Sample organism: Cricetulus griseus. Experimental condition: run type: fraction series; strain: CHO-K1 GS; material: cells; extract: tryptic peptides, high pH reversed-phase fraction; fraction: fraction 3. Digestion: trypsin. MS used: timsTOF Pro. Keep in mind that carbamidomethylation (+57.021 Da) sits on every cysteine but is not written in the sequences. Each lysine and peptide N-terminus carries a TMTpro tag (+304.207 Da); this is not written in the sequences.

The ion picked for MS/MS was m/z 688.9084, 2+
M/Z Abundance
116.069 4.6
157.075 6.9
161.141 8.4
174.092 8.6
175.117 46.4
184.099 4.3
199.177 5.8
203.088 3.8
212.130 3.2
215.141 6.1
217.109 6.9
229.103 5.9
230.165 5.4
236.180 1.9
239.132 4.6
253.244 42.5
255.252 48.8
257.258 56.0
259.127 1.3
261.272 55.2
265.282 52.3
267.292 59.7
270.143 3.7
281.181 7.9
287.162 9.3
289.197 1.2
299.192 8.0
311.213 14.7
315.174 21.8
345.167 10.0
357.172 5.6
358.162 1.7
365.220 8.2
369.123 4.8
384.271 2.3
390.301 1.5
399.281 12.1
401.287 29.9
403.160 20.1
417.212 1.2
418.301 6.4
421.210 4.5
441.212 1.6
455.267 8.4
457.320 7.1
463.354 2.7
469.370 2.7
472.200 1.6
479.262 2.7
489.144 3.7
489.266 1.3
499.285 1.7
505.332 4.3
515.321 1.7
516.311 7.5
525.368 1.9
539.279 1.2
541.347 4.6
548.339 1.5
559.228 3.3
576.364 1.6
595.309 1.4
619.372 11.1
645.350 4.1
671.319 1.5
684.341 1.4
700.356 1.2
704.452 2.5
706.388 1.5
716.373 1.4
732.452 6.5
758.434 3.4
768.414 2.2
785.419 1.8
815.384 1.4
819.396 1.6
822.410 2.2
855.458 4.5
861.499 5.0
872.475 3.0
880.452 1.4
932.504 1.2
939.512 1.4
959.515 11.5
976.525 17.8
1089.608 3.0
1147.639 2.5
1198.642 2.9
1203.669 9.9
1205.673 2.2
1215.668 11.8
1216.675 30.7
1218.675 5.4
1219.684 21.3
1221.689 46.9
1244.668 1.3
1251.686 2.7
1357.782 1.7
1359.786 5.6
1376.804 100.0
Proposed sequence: LSNLEDILR
Reliability: very high
Next best: none
Calculated mass: 1375.7996 Da; Intensity explained: 26%; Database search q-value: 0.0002; Observed mass: 1375.802 Da
Labelled peaks: 175.117 y1, 390.301 a1, 401.287 y3, 418.301 b1, 499.285 y4-NH3, 505.332 b2, 516.311 y4, 619.372 b3, 645.350 y5, 732.452 b4, 758.434 y6, 855.458 y7-NH3, 861.499 b5, 872.475 y7, 959.515 y8, 976.525 b6, 1089.608 b7, 1376.804 prec